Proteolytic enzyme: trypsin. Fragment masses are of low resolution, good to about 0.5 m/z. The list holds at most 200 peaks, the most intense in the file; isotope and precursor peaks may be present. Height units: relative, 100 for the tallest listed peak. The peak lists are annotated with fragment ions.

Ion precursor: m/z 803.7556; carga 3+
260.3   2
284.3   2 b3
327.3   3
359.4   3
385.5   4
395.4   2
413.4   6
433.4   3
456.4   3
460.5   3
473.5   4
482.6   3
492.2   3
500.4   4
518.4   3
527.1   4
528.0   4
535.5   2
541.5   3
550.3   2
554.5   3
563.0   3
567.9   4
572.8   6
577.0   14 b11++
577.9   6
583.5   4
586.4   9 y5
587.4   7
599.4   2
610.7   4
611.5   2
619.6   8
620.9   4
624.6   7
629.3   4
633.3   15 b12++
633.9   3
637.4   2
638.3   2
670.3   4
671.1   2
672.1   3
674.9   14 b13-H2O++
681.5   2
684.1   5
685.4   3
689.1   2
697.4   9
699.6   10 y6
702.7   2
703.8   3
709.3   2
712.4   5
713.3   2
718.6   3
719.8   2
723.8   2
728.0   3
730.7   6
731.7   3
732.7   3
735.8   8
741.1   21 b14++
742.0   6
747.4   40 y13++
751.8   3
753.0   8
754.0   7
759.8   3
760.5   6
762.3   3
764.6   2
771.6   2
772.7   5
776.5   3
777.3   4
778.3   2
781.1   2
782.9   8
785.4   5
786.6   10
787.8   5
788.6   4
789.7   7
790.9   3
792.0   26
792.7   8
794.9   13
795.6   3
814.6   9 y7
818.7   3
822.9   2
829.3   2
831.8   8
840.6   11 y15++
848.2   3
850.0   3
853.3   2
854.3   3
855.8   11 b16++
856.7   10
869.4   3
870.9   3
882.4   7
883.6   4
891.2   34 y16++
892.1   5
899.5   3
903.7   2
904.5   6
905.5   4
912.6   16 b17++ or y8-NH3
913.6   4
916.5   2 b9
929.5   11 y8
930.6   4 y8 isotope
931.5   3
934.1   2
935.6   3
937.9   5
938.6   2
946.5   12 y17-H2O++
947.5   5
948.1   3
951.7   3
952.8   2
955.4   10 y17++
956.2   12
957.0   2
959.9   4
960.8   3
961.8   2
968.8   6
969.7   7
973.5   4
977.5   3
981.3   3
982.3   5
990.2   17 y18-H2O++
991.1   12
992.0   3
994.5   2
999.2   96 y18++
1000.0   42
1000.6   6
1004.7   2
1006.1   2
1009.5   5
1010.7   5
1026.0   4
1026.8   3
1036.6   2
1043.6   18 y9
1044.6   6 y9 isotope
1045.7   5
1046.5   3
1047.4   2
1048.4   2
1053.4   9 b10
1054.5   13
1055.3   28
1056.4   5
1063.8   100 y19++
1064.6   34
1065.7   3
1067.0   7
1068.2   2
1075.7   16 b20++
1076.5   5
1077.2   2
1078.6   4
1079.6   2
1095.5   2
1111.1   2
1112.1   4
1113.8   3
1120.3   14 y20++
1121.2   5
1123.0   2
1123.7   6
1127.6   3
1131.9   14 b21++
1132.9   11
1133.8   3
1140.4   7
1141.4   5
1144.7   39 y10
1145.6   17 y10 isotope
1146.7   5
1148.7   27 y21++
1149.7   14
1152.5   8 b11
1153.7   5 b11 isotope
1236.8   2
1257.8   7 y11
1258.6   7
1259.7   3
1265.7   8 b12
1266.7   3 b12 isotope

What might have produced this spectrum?
LGIESETGEHVLTNDDILNVIK
P(correct): 99%

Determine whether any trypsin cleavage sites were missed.
Count: 0.

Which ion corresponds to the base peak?
Ion: y19++. m/z: 1063.8. Corresponds to the last 19 residues (ESETGEHVLTNDDILNVIK), charge 2+.

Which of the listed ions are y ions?
y5, y6, y7, y8, y9, y10, y11, y13, y15, y16, y17, y18, y19, y20 and y21.